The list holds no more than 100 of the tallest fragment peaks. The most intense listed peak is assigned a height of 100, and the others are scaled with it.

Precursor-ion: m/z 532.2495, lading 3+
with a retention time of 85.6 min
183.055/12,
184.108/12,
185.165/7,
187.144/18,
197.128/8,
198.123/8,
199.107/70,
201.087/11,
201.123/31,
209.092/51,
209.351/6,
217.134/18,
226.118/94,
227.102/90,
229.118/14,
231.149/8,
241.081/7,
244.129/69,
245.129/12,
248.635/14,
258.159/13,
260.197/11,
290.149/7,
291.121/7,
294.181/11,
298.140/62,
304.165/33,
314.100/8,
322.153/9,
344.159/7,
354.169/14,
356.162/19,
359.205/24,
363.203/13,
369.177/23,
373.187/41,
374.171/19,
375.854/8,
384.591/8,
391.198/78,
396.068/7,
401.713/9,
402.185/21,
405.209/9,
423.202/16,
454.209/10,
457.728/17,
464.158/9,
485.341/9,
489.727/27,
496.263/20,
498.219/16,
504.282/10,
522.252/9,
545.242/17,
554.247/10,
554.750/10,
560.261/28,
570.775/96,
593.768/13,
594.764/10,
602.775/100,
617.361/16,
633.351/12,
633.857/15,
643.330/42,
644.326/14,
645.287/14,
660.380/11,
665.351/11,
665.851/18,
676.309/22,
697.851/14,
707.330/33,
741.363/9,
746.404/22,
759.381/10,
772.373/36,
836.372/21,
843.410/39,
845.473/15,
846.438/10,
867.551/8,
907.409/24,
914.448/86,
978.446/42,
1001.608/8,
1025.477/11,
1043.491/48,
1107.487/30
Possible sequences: {"DKFPEAAEFHTM[Oxidation]R": 0.99}
PTMs: oxidation on M12
Formula: C70H103N19O22S
Theoretical neutral mass: 1593.7246 Da
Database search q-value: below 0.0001
Protein's organism: Chlorobaculum tepidum
Measured neutral mass: 1593.727 Da
Peak labels: 201.087 -> internal-EA; 217.134 -> internal-FP-CO; 226.118 -> b2-H2O; 227.102 -> b2-NH3; 244.129 -> b2; 245.129 -> internal-FP; 298.140 -> internal-PEA; 322.153 -> y2; 354.169 -> y5++; 359.205 -> y3-CH4SO; 363.203 -> a3; 369.177 -> internal-PEAA; 373.187 -> b3-H2O; 374.171 -> b3-NH3; 391.198 -> b3; 402.185 -> y10+++; 423.202 -> y3; 454.209 -> y7++; 457.728 -> y8-CH4SO++; 489.727 -> y8++; 496.263 -> y4-CH4SO; 498.219 -> internal-PEAAE; 522.252 -> y9-CH4SO++; 545.242 -> y9-H2O++; 554.247 -> y9++; 554.750 -> y9++ iso1; 560.261 -> y4; 570.775 -> y10-CH4SO++; 593.768 -> y10-H2O++; 602.775 -> y10++; 643.330 -> y5-CH4SO; 645.287 -> internal-PEAAEF; 676.309 -> y11++; 707.330 -> y5; 741.363 -> b7-H2O; 772.373 -> y6-CH4SO; 836.372 -> y6; 843.410 -> y7-CH4SO; 907.409 -> y7; 914.448 -> y8-CH4SO; 978.446 -> y8; 1043.491 -> y9-CH4SO; 1107.487 -> y9

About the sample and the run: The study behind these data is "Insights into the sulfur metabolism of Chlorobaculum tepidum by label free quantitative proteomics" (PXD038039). The origin of the sample is Chlorobaculum tepidum TLS. The proteins had been digested by trypsin. The data were collected using HCD fragmentation.